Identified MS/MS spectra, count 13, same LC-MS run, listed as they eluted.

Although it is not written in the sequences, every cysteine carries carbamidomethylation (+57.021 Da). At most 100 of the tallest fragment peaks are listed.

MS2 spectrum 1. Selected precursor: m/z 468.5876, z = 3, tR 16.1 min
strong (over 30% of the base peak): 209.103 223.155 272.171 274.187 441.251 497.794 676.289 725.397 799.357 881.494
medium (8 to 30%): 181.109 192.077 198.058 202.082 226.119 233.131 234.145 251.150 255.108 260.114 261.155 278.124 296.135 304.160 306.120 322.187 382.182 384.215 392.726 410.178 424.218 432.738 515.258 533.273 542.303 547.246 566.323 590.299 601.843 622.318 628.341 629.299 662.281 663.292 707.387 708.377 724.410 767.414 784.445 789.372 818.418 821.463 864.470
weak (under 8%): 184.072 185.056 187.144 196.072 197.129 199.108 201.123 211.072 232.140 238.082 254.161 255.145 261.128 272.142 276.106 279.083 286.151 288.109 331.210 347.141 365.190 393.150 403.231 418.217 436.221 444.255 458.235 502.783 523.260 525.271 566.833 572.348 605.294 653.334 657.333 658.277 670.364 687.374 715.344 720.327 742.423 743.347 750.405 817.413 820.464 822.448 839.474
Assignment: NSAHIPPQRVER
Probability correct: 99%
Mods: none | Formula: C59H98N22O18 | Error: -1.4 ppm | Matched intensity: 36% | Neutral mass: 1402.741 Da
Fragment assignments:
  304.16 y(2)
  403.23 y(3)
  784.45 y(6)
  392.73 y(6)++
  881.49 y(7)
  441.25 y(7)++
  497.79 y(8)++
  566.32 y(9)++
  601.84 y(10)++
  202.08 b(2)
  410.18 b(4)
  523.26 b(5)
  286.15 y(2)-H2O
  542.30 y(4)-NH3
  670.36 y(5)-NH3
  767.41 y(6)-NH3
  384.22 y(6)-NH3++
  864.47 y(7)-NH3
  432.74 y(7)-NH3++
  184.07 b(2)-H2O
  185.06 b(2)-NH3
  255.11 b(3)-H2O
  393.15 b(4)-NH3
  382.18 a(4)
  278.12 int SAH-H2O
  296.14 int SAH
  322.19 int AHI
  707.39 int PPQRVE

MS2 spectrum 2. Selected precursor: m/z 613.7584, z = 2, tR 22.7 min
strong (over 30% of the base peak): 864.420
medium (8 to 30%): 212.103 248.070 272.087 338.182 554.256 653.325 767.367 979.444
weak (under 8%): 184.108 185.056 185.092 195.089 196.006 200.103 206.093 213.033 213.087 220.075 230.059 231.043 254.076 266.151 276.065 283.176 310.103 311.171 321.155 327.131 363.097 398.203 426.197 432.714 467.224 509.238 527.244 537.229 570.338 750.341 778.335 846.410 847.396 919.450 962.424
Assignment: SCDPNVSEYR
Probability correct: 99%
Mods: only the fixed ones | Formula: C49H75N15O20S | Error: -0.9 ppm | Matched intensity: 85% | Neutral mass: 1225.502 Da
Fragment assignments:
  338.18 y(2)
  467.22 y(3)
  554.26 y(4)
  653.33 y(5)
  767.37 y(6)
  864.42 y(7)
  432.71 y(7)++
  979.44 y(8)
  248.07 b(2)
  363.10 b(3)
  321.16 y(2)-NH3
  537.23 y(4)-NH3
  750.34 y(6)-NH3
  846.41 y(7)-H2O
  847.40 y(7)-NH3
  962.42 y(8)-NH3
  230.06 b(2)-H2O
  220.08 a(2)
  184.11 int PN-CO
  185.09 int DP-CO
  212.10 int PN
  213.09 int DP
  276.07 int CD
  311.17 int PNV
  327.13 int DPN
  398.20 int PNVS
  426.20 int DPNV
  527.24 int PNVSE

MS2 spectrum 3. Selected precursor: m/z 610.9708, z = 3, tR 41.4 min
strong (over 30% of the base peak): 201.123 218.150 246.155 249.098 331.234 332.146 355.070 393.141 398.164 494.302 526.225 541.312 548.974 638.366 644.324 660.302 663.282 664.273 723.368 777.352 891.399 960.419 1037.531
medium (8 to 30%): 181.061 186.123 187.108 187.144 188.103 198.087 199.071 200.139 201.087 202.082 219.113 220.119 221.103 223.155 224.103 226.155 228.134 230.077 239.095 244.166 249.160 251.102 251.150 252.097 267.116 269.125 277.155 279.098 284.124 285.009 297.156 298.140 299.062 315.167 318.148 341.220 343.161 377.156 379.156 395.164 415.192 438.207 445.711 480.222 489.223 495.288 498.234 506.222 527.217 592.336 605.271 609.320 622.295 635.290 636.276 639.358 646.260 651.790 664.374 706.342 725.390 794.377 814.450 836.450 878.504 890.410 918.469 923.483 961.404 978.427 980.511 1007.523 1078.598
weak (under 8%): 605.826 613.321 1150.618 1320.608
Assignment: QSAEQHLNSINDYLAK
Probability correct: 99%
Mods: none | Formula: C78H123N23O28 | Error: -0.1 ppm | Matched intensity: 58% | Neutral mass: 1829.891 Da
Fragment assignments:
  218.15 y(2)
  331.23 y(3)
  494.30 y(4)
  609.32 y(5)
  723.37 y(6)
  836.45 y(7)
  923.48 y(8)
  1037.53 y(9)
  1150.62 y(10)
  794.38 b(7)
  498.23 b(9)++
  200.14 y(2)-H2O
  201.12 y(2)-NH3
  706.34 y(6)-NH3
  198.09 b(2)-H2O
  199.07 b(2)-NH3
  269.13 b(3)-H2O
  398.16 b(4)-H2O
  526.23 b(5)-H2O
  527.22 b(5)-NH3
  663.28 b(6)-H2O
  664.27 b(6)-NH3
  332.15 b(6)-H2O++
  777.35 b(7)-NH3
  890.41 b(8)-H2O
  891.40 b(8)-NH3
  445.71 b(8)-H2O++
  978.43 b(9)-NH3
  489.22 b(9)-H2O++
  660.30 b(12)-H2O++
  188.10 a(2)
  201.09 int AE
  202.08 int NS
  223.16 int HL-CO
  228.13 int LN
  230.08 int ND
  249.16 int YL-CO
  251.10 int DY-CO
  251.15 int HL
  277.16 int YL
  279.10 int DY
  297.16 int LNS-H2O
  315.17 int LNS
  343.16 int IND
  377.16 int EQH-H2O
  393.14 int NDY
  395.16 int EQH
  506.22 int INDY

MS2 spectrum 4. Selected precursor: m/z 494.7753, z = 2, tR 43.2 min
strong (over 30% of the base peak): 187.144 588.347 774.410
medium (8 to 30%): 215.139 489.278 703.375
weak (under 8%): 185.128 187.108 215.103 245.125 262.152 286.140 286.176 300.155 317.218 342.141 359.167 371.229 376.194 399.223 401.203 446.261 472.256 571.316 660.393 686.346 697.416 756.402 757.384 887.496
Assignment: TLADVLNSR
Probability correct: 99%
Mods: none | Formula: C41H73N13O15 | Error: +1.2 ppm | Matched intensity: 97% | Neutral mass: 987.536 Da
Fragment assignments:
  262.15 y(2)
  376.19 y(3)
  489.28 y(4)
  588.35 y(5)
  703.38 y(6)
  774.41 y(7)
  887.50 y(8)
  215.14 b(2)
  286.18 b(3)
  401.20 b(4)
  245.13 y(2)-NH3
  359.17 y(3)-NH3
  472.26 y(4)-NH3
  571.32 y(5)-NH3
  686.35 y(6)-NH3
  756.40 y(7)-H2O
  757.38 y(7)-NH3
  187.14 a(2)
  185.13 int LA
  187.11 int DV-CO
  215.10 int DV
  286.14 int ADV
  300.16 int LAD
  399.22 int LADV

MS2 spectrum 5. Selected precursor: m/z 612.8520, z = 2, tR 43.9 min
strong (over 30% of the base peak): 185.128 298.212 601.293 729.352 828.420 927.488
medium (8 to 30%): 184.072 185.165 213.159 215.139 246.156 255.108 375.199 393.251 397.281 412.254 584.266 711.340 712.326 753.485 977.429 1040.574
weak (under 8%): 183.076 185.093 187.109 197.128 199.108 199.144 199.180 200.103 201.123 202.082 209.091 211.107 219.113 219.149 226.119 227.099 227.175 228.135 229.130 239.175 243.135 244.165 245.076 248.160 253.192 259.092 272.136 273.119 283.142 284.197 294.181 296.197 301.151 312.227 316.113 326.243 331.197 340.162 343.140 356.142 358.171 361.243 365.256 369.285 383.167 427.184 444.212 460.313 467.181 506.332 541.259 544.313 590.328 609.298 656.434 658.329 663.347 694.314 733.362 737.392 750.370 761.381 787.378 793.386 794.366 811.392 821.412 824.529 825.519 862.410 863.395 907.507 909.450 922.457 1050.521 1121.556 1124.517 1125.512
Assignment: ALLVVQPEEAR
Probability correct: 99%
Mods: none | Formula: C54H93N15O17 | Error: +1.7 ppm | Matched intensity: 66% | Neutral mass: 1223.689 Da
Fragment assignments:
  246.16 y(2)
  375.20 y(3)
  601.29 y(5)
  301.15 y(5)++
  729.35 y(6)
  828.42 y(7)
  927.49 y(8)
  1040.57 y(9)
  185.13 b(2)
  298.21 b(3)
  397.28 b(4)
  229.13 y(2)-NH3
  358.17 y(3)-NH3
  584.27 y(5)-NH3
  711.34 y(6)-H2O
  712.33 y(6)-NH3
  811.39 y(7)-NH3
  369.29 a(4)
  185.17 int LV-CO
  199.14 int VV
  199.18 int LL-CO
  213.16 int LV
  226.12 int QP
  227.18 int LL
  228.14 int VQ
  259.09 int EE
  312.23 int LVV
  326.24 int LLV
  356.14 int PEE
  427.18 int PEEA

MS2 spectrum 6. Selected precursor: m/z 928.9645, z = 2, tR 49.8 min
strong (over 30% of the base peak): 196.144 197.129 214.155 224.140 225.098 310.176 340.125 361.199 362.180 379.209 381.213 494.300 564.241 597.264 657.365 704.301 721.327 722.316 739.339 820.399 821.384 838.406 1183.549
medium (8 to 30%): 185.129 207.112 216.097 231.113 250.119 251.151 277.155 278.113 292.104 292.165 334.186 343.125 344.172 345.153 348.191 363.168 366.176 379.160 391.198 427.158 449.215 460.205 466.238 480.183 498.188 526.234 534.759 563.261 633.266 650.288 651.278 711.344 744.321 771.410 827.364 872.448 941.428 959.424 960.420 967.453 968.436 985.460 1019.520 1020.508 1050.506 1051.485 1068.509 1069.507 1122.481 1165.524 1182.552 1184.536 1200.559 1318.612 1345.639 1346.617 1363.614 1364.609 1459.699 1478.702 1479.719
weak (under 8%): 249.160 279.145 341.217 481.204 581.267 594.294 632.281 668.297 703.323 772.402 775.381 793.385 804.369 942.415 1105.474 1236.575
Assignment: QIHSDSAVFTNYIAYK
Probability correct: 99%
Mods: none | Formula: C85H125N21O26 | Error: +2.1 ppm | Matched intensity: 68% | Neutral mass: 1855.914 Da
Fragment assignments:
  310.18 y(2)
  381.21 y(3)
  494.30 y(4)
  657.37 y(5)
  771.41 y(6)
  872.45 y(7)
  1019.52 y(8)
  1478.70 y(13)
  379.21 b(3)
  466.24 b(4)
  581.27 b(5)
  668.30 b(6)
  739.34 b(7)
  838.41 b(8)
  985.46 b(9)
  1200.56 b(11)
  1363.61 b(12)
  292.17 y(2)-H2O
  224.14 b(2)-H2O
  361.20 b(3)-H2O
  362.18 b(3)-NH3
  449.22 b(4)-NH3
  563.26 b(5)-H2O
  564.24 b(5)-NH3
  650.29 b(6)-H2O
  651.28 b(6)-NH3
  721.33 b(7)-H2O
  722.32 b(7)-NH3
  820.40 b(8)-H2O
  821.38 b(8)-NH3
  967.45 b(9)-H2O
  968.44 b(9)-NH3
  1068.51 b(10)-H2O
  1069.51 b(10)-NH3
  534.76 b(10)-H2O++
  1182.55 b(11)-H2O
  1183.55 b(11)-NH3
  1345.64 b(12)-H2O
  1346.62 b(12)-NH3
  1459.70 b(13)-NH3
  214.16 a(2)
  711.34 a(7)
  185.13 int IA
  216.10 int TN
  225.10 int HS
  249.16 int YI-CO
  250.12 int NY-CO
  251.15 int IH
  277.16 int YI
  278.11 int NY
  340.13 int HSD
  345.15 int FTN-H2O
  348.19 int VFT
  363.17 int FTN
  379.16 int TNY
  391.20 int NYI
  427.16 int HSDS

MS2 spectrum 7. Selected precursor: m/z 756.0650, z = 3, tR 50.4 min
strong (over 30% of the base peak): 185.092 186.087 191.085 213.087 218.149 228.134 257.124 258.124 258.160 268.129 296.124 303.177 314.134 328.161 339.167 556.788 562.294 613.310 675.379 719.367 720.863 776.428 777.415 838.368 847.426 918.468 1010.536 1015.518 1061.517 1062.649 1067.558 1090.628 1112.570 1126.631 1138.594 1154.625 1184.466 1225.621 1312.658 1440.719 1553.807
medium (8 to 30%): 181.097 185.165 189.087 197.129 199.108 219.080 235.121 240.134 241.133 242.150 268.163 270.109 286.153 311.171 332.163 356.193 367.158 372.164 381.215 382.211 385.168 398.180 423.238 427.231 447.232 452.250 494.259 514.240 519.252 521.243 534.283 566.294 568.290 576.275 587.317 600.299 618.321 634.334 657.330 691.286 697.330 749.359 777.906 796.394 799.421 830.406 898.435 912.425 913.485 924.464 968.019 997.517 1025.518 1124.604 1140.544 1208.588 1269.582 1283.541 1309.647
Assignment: M(+15.99)AIELDRPLVPPAQTVTDGAR
Probability correct: 99%
Mods: oxidation on M1 | Formula: C97H164N28O32S | Error: -2.4 ppm | Matched intensity: 25% | Neutral mass: 2265.173 Da
Fragment assignments:
  303.18 y(3)
  519.25 y(5)
  618.32 y(6)
  719.37 y(7)
  847.43 y(8)
  918.47 y(9)
  1015.52 y(10)
  1112.57 y(11)
  556.79 y(11)++
  968.02 y(18)++
  219.08 b(2)
  332.16 b(3)
  1154.63 b(10)
  286.15 y(3)-NH3
  830.41 y(8)-NH3
  268.16 b(3)-CH4SO
  924.46 b(8)-H2O
  1090.63 b(10)-CH4SO
  191.09 a(2)
  1126.63 a(10)
Looks chimeric with: VAANAWVIGASSAGPHTLSNSVR (3+), giving b(3) 242.15, b(4) 356.19, b(5) 427.23, y(5) 562.29, b(6) 613.31, y(6) 675.38, y(7) 776.43, y(8) 913.49, y(9) 1010.54, y(10) 1067.56, y(11) 1138.59, y(12) 1225.62, y(13) 1312.66, y(15) 1440.72, y(16) 1553.81

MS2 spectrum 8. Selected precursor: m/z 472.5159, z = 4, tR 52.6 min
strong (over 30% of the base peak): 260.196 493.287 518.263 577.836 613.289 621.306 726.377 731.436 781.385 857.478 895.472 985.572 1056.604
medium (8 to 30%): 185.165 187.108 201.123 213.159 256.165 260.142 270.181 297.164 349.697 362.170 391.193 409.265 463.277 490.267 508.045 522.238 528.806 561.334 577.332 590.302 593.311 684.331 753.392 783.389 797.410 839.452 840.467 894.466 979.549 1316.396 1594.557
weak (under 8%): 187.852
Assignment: MKFDVLPAPTREEILK
Probability correct: 90%
Mods: none | Formula: C86H143N21O24S | Error: +0.5 ppm | Matched intensity: 46% | Neutral mass: 1886.034 Da
Fragment assignments:
  260.20 y(2)
  985.57 y(8)
  493.29 y(8)++
  1056.60 y(9)
  528.81 y(9)++
  577.33 y(10)++
  260.14 b(2)
  522.24 b(4)
  621.31 b(5)
  593.31 a(5)
  362.17 int FDV
  490.27 int KFDV
  613.29 int PTREE
  726.38 int PTREEI

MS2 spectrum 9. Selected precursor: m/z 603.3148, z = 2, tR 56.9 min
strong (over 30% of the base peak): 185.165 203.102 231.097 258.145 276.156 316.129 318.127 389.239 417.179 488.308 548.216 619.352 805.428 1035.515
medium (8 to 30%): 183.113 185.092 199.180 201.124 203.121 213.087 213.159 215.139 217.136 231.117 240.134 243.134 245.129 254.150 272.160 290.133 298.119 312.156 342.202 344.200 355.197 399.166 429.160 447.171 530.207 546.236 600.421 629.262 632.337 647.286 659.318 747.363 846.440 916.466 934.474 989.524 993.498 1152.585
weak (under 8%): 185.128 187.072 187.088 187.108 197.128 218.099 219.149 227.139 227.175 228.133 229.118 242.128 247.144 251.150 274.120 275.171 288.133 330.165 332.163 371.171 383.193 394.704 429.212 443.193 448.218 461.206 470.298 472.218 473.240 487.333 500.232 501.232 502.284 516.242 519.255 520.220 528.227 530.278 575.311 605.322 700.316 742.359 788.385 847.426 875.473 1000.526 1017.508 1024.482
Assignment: AVTEWMVLEK
Probability correct: 99%
Mods: none | Formula: C55H88N12O16S | Error: -1.0 ppm | Matched intensity: 48% | Neutral mass: 1204.615 Da
Fragment assignments:
  276.16 y(2)
  389.24 y(3)
  488.31 y(4)
  619.35 y(5)
  805.43 y(6)
  934.47 y(7)
  1035.52 y(8)
  272.16 b(3)
  258.15 y(2)-H2O
  470.30 y(4)-H2O
  394.70 y(6)-NH3++
  916.47 y(7)-H2O
  1017.51 y(8)-H2O
  254.15 b(3)-H2O
  383.19 b(4)-H2O
  700.32 b(6)-H2O
  312.16 int VTE-H2O
  330.17 int VTE
  342.20 int VLE
  344.20 int MVL
  399.17 int TEW-H2O
  417.18 int TEW
  429.16 int EWM-H2O
  447.17 int EWM
  473.24 int MVLE
  516.24 int VTEW
  530.28 int WMVL
  546.24 int EWMV
  548.22 int TEWM

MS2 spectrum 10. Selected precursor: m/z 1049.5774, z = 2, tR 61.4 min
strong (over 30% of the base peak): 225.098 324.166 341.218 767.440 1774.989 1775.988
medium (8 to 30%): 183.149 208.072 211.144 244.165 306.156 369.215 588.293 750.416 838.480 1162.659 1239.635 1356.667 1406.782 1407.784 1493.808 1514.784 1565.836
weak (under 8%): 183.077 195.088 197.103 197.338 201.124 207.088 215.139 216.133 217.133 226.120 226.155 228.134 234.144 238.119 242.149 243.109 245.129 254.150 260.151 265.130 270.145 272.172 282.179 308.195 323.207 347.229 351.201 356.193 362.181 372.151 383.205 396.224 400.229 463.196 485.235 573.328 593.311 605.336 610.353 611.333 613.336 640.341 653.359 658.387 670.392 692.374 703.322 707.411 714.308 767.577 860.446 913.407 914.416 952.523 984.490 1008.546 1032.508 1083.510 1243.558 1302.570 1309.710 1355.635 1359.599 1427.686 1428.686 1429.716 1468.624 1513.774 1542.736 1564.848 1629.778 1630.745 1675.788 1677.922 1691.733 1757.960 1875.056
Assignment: SHVPLASPFPLNAPPPLTSR
Probability correct: 99%
Mods: none | Formula: C97H152N26O26 | Error: +1.5 ppm | Matched intensity: 64% | Neutral mass: 2097.140 Da
Fragment assignments:
  573.33 y(5)
  670.39 y(6)
  767.44 y(7)
  838.48 y(8)
  952.52 y(9)
  1162.66 y(11)
  1309.71 y(12)
  1406.78 y(13)
  1493.81 y(14)
  1564.85 y(15)
  1677.92 y(16)
  1774.99 y(17)
  225.10 b(2)
  324.17 b(3)
  605.34 b(6)
  692.37 b(7)
  245.13 y(2)-NH3
  653.36 y(6)-NH3
  750.42 y(7)-NH3
  1757.96 y(17)-NH3
  207.09 b(2)-H2O
  306.16 b(3)-H2O
  197.10 a(2)
  183.15 int PL-CO
  211.14 int PL
  215.14 int LT
  228.13 int LN
  282.18 int PLA
  308.20 int PPL
  369.22 int PLAS
  396.22 int PLNA
  613.34 int PLASPF
  640.34 int PFPLNA
  1407.78 y(13) M+1
  1775.99 y(17) M+1

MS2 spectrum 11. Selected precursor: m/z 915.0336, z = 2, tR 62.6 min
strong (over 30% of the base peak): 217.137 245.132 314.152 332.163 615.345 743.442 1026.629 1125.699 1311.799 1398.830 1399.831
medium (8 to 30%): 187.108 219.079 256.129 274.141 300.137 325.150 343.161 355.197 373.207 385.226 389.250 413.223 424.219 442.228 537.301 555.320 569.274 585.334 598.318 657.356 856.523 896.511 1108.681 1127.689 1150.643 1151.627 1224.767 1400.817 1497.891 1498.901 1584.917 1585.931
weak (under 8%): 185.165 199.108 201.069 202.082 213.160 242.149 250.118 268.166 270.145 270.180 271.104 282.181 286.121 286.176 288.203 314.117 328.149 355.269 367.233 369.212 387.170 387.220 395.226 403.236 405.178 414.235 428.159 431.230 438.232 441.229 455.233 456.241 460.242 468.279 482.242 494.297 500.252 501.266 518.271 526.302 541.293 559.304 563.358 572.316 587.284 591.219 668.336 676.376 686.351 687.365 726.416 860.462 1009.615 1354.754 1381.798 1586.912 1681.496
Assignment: LMSVSSVVIGLKPETLR
Probability correct: 99%
Mods: none | Formula: C81H145N21O24S | Error: +1.9 ppm | Matched intensity: 73% | Neutral mass: 1828.053 Da
Fragment assignments:
  288.20 y(2)
  389.25 y(3)
  615.35 y(5)
  743.44 y(6)
  856.52 y(7)
  1026.63 y(9)
  1125.70 y(10)
  563.36 y(10)++
  1224.77 y(11)
  1311.80 y(12)
  1398.83 y(13)
  1497.89 y(14)
  1584.92 y(15)
  245.13 b(2)
  332.16 b(3)
  431.23 b(4)
  501.27 y(4)-NH3
  598.32 y(5)-NH3
  726.42 y(6)-NH3
  896.51 y(8)-NH3
  1108.68 y(10)-NH3
  1381.80 y(13)-NH3
  314.15 b(3)-H2O
  413.22 b(4)-H2O
  500.25 b(5)-H2O
  587.28 b(6)-H2O
  686.35 b(7)-H2O
  217.14 a(2)
  403.24 a(4)
  185.17 int VI-CO
  187.11 int SV
  201.07 int MS-H2O
  213.16 int VI
  219.08 int MS
  256.13 int SVS-H2O
  268.17 int SVV-H2O
  270.18 int VIG
  274.14 int SVS
  286.18 int SVV
  328.15 int PET
  355.20 int KPE
  373.21 int VSSV
  405.18 int MSVS
  468.28 int LKPE
  1399.83 y(13) M+1
  1498.90 y(14) M+1
  1585.93 y(15) M+1

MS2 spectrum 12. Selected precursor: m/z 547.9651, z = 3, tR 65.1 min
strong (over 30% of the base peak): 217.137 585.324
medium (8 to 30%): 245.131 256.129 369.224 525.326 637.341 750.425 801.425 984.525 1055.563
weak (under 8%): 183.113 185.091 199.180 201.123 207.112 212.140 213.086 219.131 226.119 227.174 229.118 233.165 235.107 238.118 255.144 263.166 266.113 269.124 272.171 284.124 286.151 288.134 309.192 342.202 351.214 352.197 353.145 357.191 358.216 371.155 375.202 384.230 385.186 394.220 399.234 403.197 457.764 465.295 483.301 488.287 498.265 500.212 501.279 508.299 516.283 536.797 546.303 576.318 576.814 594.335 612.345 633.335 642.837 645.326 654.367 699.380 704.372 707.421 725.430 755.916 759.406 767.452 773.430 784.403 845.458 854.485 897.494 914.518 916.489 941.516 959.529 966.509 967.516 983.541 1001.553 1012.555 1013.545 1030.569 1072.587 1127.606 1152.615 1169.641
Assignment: MLLDPASFIERPPR
Probability correct: 99%
Mods: none | Formula: C74H120N20O20S | Error: +1.6 ppm | Matched intensity: 81% | Neutral mass: 1640.873 Da
Fragment assignments:
  272.17 y(2)
  369.22 y(3)
  525.33 y(4)
  263.17 y(4)++
  654.37 y(5)
  767.45 y(6)
  384.23 y(6)++
  914.52 y(7)
  457.76 y(7)++
  1001.55 y(8)
  501.28 y(8)++
  1072.59 y(9)
  536.80 y(9)++
  1169.64 y(10)
  585.32 y(10)++
  642.84 y(11)++
  699.38 y(12)++
  755.92 y(13)++
  245.13 b(2)
  358.22 b(3)
  255.14 y(2)-NH3
  351.21 y(3)-H2O
  352.20 y(3)-NH3
  508.30 y(4)-NH3
  750.43 y(6)-NH3
  897.49 y(7)-NH3
  983.54 y(8)-H2O
  984.53 y(8)-NH3
  1055.56 y(9)-NH3
  1152.62 y(10)-NH3
  576.32 y(10)-H2O++
  576.81 y(10)-NH3++
  217.14 a(2)
  185.09 int DP-CO
  199.18 int LL-CO
  201.12 int LD-CO
  207.11 int SF-CO
  213.09 int DP
  227.17 int LL
  229.12 int LD
  235.11 int SF
  238.12 int PAS-H2O
  256.13 int PAS
  284.12 int DPA
  286.15 int ER
  342.20 int LLD
  371.16 int DPAS
  399.23 int IER
  403.20 int PASF
  516.28 int PASFI
  546.30 int FIER
  645.33 int PASFIE

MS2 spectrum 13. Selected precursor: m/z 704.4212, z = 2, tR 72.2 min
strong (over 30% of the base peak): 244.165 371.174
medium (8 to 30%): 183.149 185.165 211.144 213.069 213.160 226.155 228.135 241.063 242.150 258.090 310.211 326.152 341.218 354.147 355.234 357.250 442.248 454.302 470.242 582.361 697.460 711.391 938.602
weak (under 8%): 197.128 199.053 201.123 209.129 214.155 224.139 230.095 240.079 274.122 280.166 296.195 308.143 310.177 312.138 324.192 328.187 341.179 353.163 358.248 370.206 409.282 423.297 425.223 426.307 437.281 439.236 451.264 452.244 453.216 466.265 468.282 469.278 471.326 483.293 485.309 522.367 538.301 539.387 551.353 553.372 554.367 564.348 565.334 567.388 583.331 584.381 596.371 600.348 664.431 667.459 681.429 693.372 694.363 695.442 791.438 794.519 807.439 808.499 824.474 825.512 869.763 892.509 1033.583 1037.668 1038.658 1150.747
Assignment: CPLVLQLVQLPK
Probability correct: 99%
Mods: only the fixed ones | Formula: C65H114N16O16S | Error: -2.9 ppm | Matched intensity: 76% | Neutral mass: 1406.828 Da
Fragment assignments:
  244.17 y(2)
  357.25 y(3)
  485.31 y(4)
  584.38 y(5)
  697.46 y(6)
  825.51 y(7)
  938.60 y(8)
  1037.67 y(9)
  1150.75 y(10)
  258.09 b(2)
  371.17 b(3)
  470.24 b(4)
  583.33 b(5)
  711.39 b(6)
  824.47 b(7)
  226.16 y(2)-H2O
  468.28 y(4)-NH3
  808.50 y(7)-NH3
  240.08 b(2)-H2O
  353.16 b(3)-H2O
  693.37 b(6)-H2O
  694.36 b(6)-NH3
  807.44 b(7)-NH3
  1033.58 b(9)-H2O
  230.10 a(2)
  442.25 a(4)
  183.15 int PL-CO
  185.17 int LV-CO
  211.14 int PL
  213.16 int LV
  214.16 int LQ-CO
  228.14 int VQ
  242.15 int LQ
  310.21 int PLV
  341.22 int VLQ
  355.23 int LQL
  423.30 int PLVL
  454.30 int LVLQ
  469.28 int QLVQ
  551.35 int PLVLQ

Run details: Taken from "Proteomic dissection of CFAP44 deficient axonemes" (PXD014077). Sampled organism(s): Leishmania mexicana MHOM/GT/2001/U1103. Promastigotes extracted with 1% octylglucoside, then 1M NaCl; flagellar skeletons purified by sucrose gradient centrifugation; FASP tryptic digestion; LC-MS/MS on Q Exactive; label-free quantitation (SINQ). Sample conditions: strain: MHOM/GT/2001/U1103 Cas9 T7; material: flagellar skeletons (axonemes) of promastigotes; genotype: parental (Cas9 T7); extract: detergent- and salt-insoluble flagellar skeleton fraction. The digesting enzyme was trypsin. Note that the data were acquired on Q Exactive with HCD fragmentation.